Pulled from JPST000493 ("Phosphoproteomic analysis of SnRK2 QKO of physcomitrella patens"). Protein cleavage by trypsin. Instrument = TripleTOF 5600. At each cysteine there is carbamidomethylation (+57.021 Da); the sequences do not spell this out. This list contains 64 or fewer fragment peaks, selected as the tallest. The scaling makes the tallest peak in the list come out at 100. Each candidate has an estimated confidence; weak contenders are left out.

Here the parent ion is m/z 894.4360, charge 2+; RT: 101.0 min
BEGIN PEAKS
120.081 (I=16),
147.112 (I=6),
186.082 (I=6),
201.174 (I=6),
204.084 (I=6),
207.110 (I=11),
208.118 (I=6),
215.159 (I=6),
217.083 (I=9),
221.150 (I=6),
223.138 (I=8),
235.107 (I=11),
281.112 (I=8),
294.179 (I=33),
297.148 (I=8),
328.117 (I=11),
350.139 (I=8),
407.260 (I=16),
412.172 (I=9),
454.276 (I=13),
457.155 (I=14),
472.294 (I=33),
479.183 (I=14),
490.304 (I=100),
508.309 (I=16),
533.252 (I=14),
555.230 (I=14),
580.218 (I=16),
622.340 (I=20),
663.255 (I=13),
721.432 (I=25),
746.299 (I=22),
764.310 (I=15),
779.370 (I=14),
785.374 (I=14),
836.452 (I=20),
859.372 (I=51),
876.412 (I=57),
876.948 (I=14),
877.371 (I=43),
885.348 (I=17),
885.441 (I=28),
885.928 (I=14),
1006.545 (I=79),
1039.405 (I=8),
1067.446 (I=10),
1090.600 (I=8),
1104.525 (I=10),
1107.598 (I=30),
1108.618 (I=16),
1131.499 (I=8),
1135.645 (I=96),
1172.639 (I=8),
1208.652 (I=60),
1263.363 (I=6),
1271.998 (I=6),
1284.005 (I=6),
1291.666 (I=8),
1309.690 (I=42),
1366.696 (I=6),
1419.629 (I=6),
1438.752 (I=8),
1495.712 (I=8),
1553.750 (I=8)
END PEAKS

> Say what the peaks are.
y1 +K 147.11; y2 +F 294.18; y3 +L 407.26; y4 +T 508.31; y5 +N 622.34; y6 +V 721.43; y7 +D 836.45; y9 +IG 1006.55; y10 +T 1107.60; y11 +T 1208.65; y12 +T 1309.69; y13 +E 1438.75; y14 +D 1553.75; b2 +SF 235.11; b3 +D 350.14; b4 +E 479.18; b5 +T 580.22; b10 1067.45; y4-H2O 490.30; y12-H2O 1291.67; b6-H2O 663.26; b7-H2O 764.31; b8-H2O 877.37; a2 207.11; precursor-H2O^2 885.44; precursor-NH3^2 885.93; Imm-F 120.08

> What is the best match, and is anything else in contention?
SFDETTTIGDVNTLFK
Est. probability: 99%

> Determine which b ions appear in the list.
b2, b3, b4, b5 and b10.

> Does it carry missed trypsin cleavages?
None were missed.

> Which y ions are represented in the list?
y1, y2, y3, y4, y5, y6, y7, y9, y10, y11, y12, y13 and y14.

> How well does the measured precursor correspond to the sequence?
The theoretical value, m/z 894.4385, yields a relative error of -2.8 ppm.